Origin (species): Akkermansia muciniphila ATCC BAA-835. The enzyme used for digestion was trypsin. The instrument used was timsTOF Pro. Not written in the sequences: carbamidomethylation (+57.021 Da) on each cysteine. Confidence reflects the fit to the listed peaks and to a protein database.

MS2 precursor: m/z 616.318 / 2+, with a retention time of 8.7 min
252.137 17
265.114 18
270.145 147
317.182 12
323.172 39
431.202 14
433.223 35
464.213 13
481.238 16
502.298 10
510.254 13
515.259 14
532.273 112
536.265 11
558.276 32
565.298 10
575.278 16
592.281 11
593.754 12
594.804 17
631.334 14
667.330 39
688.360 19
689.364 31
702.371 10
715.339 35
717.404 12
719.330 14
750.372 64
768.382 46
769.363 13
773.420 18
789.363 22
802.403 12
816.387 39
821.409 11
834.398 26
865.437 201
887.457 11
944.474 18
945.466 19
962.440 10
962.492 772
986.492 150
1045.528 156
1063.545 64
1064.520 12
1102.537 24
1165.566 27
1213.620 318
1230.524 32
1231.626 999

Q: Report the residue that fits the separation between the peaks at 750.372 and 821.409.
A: Spacing 71.037 -> alanine (A), residue mass 71.037.

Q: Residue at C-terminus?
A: K (lysine).

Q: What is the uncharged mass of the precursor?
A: 1230.621 Da, found by subtracting 1.00728 from the m/z and multiplying the difference by 2.

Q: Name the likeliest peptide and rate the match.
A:
1) PATPPTGQAYTK - high, 99%

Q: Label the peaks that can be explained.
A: b(3)-H2O 252.137 | b(3) 270.145 | y(8)^2 433.223 | internal QAYT 464.213 | internal PPTGQ 481.238 | y(10)^2 532.273 | b(6) 565.298 | y(6) 667.330 | b(8) 750.372 | y(7) 768.382 | b(9) 821.409 | y(8) 865.437 | y(9)-H2O 944.474 | y(9)-NH3 945.466 | y(9) 962.492 | y(10)-H2O 1045.528 | y(10) 1063.545 | precursor 1231.626

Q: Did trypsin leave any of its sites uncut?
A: The peptide contains none.

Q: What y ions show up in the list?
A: y6, y7, y8, y9 and y10.